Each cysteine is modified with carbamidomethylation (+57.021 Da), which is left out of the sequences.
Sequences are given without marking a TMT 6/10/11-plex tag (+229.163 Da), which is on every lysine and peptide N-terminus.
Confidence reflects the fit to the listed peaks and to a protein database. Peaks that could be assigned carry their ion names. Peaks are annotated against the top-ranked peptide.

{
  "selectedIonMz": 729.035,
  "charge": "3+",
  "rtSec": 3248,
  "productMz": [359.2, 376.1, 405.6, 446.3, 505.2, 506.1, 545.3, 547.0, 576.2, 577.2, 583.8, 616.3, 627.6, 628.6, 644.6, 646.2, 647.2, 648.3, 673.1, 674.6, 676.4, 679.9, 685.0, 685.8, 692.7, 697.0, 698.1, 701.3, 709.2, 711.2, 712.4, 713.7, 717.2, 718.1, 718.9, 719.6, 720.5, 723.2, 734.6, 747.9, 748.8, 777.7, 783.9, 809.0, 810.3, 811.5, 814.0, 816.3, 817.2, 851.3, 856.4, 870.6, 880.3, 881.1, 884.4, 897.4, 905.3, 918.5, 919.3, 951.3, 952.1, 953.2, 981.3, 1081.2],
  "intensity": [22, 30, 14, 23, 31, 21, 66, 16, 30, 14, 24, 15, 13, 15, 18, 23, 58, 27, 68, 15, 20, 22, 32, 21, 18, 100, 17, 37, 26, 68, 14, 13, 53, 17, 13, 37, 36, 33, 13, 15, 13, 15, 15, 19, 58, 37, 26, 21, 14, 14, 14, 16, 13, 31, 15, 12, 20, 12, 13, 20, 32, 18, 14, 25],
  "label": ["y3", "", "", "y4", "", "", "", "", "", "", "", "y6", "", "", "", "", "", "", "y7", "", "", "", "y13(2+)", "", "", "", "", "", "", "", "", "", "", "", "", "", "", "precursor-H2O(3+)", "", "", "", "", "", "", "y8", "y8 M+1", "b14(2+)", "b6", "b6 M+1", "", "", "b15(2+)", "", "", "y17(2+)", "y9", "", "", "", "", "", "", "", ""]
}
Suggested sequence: TSPLTSPTNCSHGGLSPSR, probability 99%
Modified residues: only the fixed ones
Formula: C87[13C]4H150N27[15N]O32S
Explained intensity: 24%
Cleavages seen: 9 of 18
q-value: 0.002
Precursor neutral mass: 2184.083 Da

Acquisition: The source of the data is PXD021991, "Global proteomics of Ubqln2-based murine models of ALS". Species listed for the study: Homo sapiens and Mus musculus. Sample conditions: material: hippocampus; tmt channels: Ubqln2 knockout and wild type littermates mixed; method: TMT10-plex SPS-MS3, Orbitrap Fusion; fraction: 5. Cleavage enzyme: trypsin. Fragmentation was done with CID. The fragment scans are low resolution (about ±0.5 m/z).